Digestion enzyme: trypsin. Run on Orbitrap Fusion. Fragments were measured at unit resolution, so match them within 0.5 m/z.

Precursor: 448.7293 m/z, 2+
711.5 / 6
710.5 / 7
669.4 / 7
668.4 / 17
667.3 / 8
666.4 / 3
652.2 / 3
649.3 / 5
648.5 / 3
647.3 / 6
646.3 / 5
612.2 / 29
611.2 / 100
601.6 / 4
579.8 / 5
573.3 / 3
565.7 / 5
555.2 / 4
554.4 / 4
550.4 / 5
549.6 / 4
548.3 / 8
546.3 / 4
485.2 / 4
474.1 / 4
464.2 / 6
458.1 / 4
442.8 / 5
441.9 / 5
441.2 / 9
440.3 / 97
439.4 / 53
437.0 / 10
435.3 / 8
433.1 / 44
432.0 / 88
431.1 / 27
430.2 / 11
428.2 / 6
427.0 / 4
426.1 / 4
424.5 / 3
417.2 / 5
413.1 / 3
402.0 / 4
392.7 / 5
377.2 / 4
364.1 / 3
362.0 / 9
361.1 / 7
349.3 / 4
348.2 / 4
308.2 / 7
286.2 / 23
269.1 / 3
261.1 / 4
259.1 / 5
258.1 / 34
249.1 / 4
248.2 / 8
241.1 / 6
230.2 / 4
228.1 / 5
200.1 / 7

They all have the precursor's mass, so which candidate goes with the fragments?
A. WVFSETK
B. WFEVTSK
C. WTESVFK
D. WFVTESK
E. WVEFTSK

A
Ion matches (b and y): 8 for A, 1 for B, 3 for C, 3 for D and 3 for E.

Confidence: 98%
Ions assigned: 611.2 -> y5; 439.4 -> p-18^2; 258.1 -> a2; 612.2 -> y5 iso1; 286.2 -> b2; 248.2 -> y2; 464.2 -> y4; 649.3 -> b5; 377.2 -> y3